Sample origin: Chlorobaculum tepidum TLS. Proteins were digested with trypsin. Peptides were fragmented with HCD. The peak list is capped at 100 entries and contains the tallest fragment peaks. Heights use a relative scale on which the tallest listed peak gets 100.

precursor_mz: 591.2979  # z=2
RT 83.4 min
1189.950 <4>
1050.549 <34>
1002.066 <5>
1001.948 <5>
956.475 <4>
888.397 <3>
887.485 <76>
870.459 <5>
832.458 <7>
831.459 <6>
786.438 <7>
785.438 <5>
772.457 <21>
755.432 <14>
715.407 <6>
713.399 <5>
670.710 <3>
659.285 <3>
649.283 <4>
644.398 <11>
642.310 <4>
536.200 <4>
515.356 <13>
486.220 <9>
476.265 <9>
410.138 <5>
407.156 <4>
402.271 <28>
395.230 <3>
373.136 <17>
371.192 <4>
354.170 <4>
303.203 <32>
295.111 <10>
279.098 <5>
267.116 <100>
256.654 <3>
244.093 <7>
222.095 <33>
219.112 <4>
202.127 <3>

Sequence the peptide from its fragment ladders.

Precursor m/z 591.2979, charge 2+, neutral mass 1180.581 Da.

From the C-terminus, the y series, with water plus one proton (19.018) as its origin:
y 303.203: +284.185 = possibly K + R (order not shown)
y 402.271: +99.068 = V
y 515.356: +113.085 = L/I
y 644.398: +129.042 = E
y 772.457: +128.059 = Q
y 887.485: +115.028 = D
y 1050.549: +163.064 = Y
Difference between MH+ and the last y ion: 131.04 = M

Reading the b ions from the N-terminus, with a proton (1.007) as the start:
b2 295.111: +294.104 = possibly F + M(+15.99), or M + Y (order not shown)
b3 410.138: +115.027 = D

So far the sequence reads MYDQELV[284.185], with masses in place of the unread parts. Each L may be isoleucine.

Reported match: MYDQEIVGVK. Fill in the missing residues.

- GVK: calculated 284.185, observed 284.185
Peptide mass: 1180.580 Da (calculated).

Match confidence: confident
Fragment matches: 244.093 DQ internal | 267.116 a2 | 279.098 YD internal | 295.111 b2 | 303.203 y3 | 371.192 QEI internal | 373.136 DQE internal | 402.271 y4 | 407.156 YDQ internal | 410.138 b3 | 486.220 DQEI internal | 515.356 y5 | 536.200 YDQE internal | 644.398 y6 | 755.432 y7-NH3 | 772.457 y7 | 870.459 y8-NH3 | 887.485 y8 | 1050.549 y9